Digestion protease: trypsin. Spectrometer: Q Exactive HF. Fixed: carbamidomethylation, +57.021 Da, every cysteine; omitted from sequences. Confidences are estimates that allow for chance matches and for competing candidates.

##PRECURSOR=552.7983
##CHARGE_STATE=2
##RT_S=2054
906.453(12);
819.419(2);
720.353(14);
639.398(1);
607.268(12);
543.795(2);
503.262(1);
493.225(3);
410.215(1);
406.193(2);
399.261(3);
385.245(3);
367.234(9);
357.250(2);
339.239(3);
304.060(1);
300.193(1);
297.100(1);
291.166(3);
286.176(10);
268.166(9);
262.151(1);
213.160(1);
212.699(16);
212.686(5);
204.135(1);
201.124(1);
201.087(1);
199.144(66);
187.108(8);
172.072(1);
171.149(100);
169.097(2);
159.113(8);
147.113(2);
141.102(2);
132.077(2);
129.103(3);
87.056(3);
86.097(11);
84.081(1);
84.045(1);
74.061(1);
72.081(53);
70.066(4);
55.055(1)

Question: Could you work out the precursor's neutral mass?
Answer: 1103.582 Da, i.e. (m/z − 1.00728) × 2.

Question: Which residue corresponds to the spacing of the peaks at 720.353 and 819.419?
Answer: The separation is 99.066, consistent with valine (V) at residue mass 99.068.

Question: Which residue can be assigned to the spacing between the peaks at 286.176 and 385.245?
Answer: gap=99.069; residue=valine (V); residue mass=99.068

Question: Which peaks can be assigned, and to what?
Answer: 147.113 (y1), 204.135 (y2), 291.166 (y3), 406.193 (y4), 493.225 (y5), 607.268 (y6), 720.353 (y7), 819.419 (y8), 410.215 (y8 2+), 906.453 (y9), 503.262 (y10 2+), 199.144 (b2), 286.176 (b3), 385.245 (b4), 129.103 (y1-H2O), 187.108 (y2-NH3), 268.166 (b3-H2O), 367.234 (b4-H2O), 171.149 (a2), 357.250 (a4), 543.795 (p-H2O 2+), 213.160 (VI internal), 300.193 (SVI internal), 399.261 (VSVI internal), 72.081 (imm V), 84.081 (imm K-NH3), 86.097 (imm L/I), 87.056 (imm N)

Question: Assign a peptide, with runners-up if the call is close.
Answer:
* VVSVINSDSGK	0.99